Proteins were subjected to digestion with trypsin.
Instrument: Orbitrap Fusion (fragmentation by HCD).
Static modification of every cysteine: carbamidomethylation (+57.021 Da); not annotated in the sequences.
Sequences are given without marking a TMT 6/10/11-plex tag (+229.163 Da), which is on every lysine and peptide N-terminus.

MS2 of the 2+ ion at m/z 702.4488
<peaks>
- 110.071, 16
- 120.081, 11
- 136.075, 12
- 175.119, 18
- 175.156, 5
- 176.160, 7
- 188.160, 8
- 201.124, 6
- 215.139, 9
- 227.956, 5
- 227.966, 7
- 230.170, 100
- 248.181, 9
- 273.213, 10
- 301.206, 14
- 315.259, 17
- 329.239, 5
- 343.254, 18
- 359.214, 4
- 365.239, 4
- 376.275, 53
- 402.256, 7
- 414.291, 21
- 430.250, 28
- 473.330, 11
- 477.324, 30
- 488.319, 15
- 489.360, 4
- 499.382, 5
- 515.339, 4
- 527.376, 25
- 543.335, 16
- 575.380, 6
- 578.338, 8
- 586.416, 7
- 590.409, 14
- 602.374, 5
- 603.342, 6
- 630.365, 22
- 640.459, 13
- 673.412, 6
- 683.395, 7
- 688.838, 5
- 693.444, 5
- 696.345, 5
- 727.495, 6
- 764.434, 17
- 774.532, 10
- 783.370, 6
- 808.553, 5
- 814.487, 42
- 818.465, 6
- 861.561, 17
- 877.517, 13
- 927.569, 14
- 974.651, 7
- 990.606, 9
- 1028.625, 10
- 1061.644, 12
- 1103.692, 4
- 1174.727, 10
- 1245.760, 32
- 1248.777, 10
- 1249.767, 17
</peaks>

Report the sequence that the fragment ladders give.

The precursor is at m/z 702.4488, its charge is 2+, and its neutral mass is 1402.883 Da.

The y series goes from the C-terminus, and its starting value is water plus a proton (19.018):
y1 376.275: +357.257 = K(+229.16)
y2 477.324: +101.049 = T
y3 590.409: +113.085 = L/I
y5 774.532: +184.123 = perhaps A + L/I (order unknown)
y6 861.561: +87.029 = S
y7 974.651: +113.090 = L/I
y8 1103.692: +129.041 = E
From: last y ion; to: whole peptide (MH+); difference: 300.20 = A with the terminal +229.16

b ladder, starting at 1.007 for a proton, read from the N-terminus:
b1 301.206: +300.199 = A with the terminal +229.16
b2 430.250: +129.044 = E
b3 543.335: +113.085 = L/I
b4 630.365: +87.030 = S
b6 814.487: +184.122 = perhaps A + L/I (order unknown)
b7 927.569: +113.082 = L/I
b8 1028.625: +101.056 = T
The last b ion falls 357.25 short of MH+ minus water, which corresponds to K(+229.16)

Reading, N- to C-terminus: AELS[184.122]LTK (unresolved stretches are given as masses). I and L are not distinguished.

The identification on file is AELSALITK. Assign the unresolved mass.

184.122 = AL (calculated 184.121)
Total: 1402.880 Da calculated, 1402.883 Da from the precursor.

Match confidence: 99%
Fragment matches:
230.170	tag ion
273.213	a1
301.206	b1
376.275	y1
402.256	a2
430.250	b2
477.324	y2
515.339	a3
543.335	b3
590.409	y3
602.374	a4
630.365	b4
683.395	b5-H2O
693.444	precursor-H2O²⁺
774.532	y5
814.487	b6
861.561	y6
927.569	b7
974.651	y7
1028.625	b8
1103.692	y8